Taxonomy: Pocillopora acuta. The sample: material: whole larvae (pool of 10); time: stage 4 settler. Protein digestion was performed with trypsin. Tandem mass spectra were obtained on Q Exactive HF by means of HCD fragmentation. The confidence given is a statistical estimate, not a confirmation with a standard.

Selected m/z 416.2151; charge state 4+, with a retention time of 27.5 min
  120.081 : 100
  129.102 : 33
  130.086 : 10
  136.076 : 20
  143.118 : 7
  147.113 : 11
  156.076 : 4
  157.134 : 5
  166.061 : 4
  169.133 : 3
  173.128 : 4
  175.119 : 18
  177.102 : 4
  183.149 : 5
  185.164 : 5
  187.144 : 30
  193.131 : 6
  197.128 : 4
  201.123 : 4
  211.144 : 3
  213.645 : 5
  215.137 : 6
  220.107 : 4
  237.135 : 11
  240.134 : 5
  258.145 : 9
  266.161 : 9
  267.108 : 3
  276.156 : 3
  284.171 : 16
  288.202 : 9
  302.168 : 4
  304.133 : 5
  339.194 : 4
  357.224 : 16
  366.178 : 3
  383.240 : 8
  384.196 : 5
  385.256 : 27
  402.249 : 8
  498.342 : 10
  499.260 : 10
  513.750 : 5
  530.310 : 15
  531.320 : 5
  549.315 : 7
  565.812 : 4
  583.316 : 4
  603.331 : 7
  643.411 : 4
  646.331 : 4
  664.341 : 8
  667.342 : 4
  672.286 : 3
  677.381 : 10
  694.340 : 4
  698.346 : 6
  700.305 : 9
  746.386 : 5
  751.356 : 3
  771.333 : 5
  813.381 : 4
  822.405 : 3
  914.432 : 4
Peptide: TLVHEYGGGAFFVHK (prob. 99%)
Chemical formula: C79H112N20O20; Calculated mass: 1660.8362 Da; Matched intensity: 51%
Fragment ions: {"Imm-F": 120.081, "y1-H2O": 129.102, "y1-NH3": 130.086, "Imm-Y": 136.076, "y1": 147.113, "a2": 187.144, "b2-H2O": 197.128, "b2": 215.137, "int. VH": 237.135, "y2-H2O": 266.161, "int. HE": 267.108, "y2": 284.171, "y5++": 339.194, "int. VHE": 366.178, "y3": 383.240, "y4": 530.310, "y5": 677.381, "b9": 914.432}